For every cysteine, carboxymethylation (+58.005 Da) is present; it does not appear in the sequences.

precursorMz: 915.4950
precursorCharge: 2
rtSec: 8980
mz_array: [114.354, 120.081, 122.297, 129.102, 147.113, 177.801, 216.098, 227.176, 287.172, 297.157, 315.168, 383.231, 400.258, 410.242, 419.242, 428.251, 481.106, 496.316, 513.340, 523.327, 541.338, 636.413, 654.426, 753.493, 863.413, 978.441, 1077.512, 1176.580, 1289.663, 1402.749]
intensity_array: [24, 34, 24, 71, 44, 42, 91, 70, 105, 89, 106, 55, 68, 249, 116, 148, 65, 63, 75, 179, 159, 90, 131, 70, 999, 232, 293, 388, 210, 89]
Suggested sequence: SAGVLLLVVDPCSVPFR (99%)
Mods: only the fixed ones
Theoretical neutral mass: 1828.9757 Da
Precursor error: -0.1 ppm
Bonds covered: 9 of 16
Protein match: Cell surface hyaluronidase CEMIP2 (CEMIP2, Q9UHN6)
Position in protein: 1242-1258
Residues whose order the peaks leave open: S1-G3, P11-V14, P15-R17
Labelled peaks: Imm-F = 120.081, b3 = 216.098, LL internal = 227.176, a4 = 287.172, b4-H2O = 297.157, b4 = 315.168, a5 = 400.258, b5-H2O = 410.242, y3 = 419.242, b5 = 428.251, a6 = 513.340, b6-H2O = 523.327, b6 = 541.338, b7-H2O = 636.413, b7 = 654.426, b8 = 753.493, y7 = 863.413, y8 = 978.441, y9 = 1077.512, y10 = 1176.580, y11 = 1289.663, y12 = 1402.749

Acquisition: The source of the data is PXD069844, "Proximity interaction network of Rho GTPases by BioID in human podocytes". Organism: Homo sapiens. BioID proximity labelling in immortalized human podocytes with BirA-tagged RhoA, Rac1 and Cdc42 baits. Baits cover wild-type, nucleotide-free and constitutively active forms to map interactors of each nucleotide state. Doxycycline-induced BirA-Rho GTPase, 50 uM biotin 16 h, RIPA lysis, streptavidin pulldown, gel stacking band, trypsin digestion, nanoLC 3 h gradient, Orbitrap Fusion HCD, Mascot search. Experimental condition: material: immortalized podocytes, streptavidin pulldown; treatment: BioID bait Cdc42; genotype: wild type. Digestion was done with trypsin. Mass spectrometer: Orbitrap Fusion.